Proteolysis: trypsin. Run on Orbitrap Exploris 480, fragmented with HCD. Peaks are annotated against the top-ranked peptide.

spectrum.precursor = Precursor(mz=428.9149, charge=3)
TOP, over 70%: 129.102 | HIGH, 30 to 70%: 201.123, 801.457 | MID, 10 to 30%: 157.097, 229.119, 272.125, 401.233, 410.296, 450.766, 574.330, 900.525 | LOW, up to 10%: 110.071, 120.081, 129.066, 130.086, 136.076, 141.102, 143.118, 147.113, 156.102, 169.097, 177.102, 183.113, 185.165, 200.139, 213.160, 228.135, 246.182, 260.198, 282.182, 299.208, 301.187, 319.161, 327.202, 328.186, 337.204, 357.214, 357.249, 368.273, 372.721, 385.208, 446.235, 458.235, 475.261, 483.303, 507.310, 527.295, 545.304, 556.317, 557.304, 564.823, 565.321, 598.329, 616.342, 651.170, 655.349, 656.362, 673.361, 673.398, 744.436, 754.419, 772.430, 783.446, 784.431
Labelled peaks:
147.113,y1 +K
319.161,y3 +GD
475.261,y4 +R
574.330,y5 +V
673.398,y6 +V
337.204,y6²⁺
744.436,y7 +A
372.721,y7²⁺
801.457,y8 +G
401.233,y8²⁺
900.525,y9 +V
450.766,y9²⁺
507.310,y10²⁺ +I
564.823,y11²⁺ +D
157.097,b2 +GV
272.125,b3 +D
385.208,b4 +I
130.086,y1-NH3
458.235,y4-NH3
556.317,y5-H2O
557.304,y5-NH3
783.446,y8-H2O
784.431,y8-NH3
129.102,a2
357.214,a4
129.066,int GA
185.165,int IV-CO
201.123,int DI-CO
213.160,int IV
228.135,int VGA
229.119,int DI
327.202,int VGAV
328.186,int VDI
565.321,y11²⁺ iso1
ID: GVDIVGAVVRGDK
Conf.: 0.99
Other candidates: -
Modified residues: none | Elemental formula: C55H97N17O18 | Error: +2.4 ppm | Explained intensity: 81% | Bond coverage: 10 of 12